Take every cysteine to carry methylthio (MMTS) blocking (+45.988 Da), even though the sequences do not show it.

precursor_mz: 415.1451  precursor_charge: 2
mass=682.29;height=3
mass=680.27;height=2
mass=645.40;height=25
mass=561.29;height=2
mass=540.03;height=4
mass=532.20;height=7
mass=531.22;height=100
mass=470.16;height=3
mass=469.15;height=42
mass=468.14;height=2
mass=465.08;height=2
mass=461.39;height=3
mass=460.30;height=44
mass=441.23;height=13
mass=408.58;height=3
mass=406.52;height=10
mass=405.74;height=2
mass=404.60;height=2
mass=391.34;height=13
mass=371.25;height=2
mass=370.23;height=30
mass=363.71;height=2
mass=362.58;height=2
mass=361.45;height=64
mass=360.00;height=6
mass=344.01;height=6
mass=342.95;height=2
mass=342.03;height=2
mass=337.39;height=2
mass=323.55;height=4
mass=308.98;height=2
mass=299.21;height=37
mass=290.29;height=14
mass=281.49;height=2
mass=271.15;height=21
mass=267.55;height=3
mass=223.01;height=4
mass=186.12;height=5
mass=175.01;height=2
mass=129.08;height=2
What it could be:
* CCAVADR	near certain
Backbone bonds with an ion: 5 of 6 | Precursor neutral mass: 828.276 Da | Order not fixed by the main ion series: none
Interpreted peaks:
y(1) 175.01
y(2) 290.29
y(3) 361.45
y(4) 460.30
y(5) 531.22
b(2) 299.21
b(3) 370.23
b(4) 469.15
a(2) 271.15
a(4) 441.23
prec-H2O++ 406.52
y(3) isotope 362.58
b(3) isotope 371.25
y(4) isotope 461.39
b(4) isotope 470.16
y(5) isotope 532.20

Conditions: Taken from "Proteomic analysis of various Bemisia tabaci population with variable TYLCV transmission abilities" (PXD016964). The sample is from Bemisia tabaci. Recorded for this sample: material: whole adult insects; medium: cotton seedlings. For digestion, trypsin was used. These spectra were measured on LTQ Orbitrap Velos. MS2 resolution: low (0.5 m/z tolerance).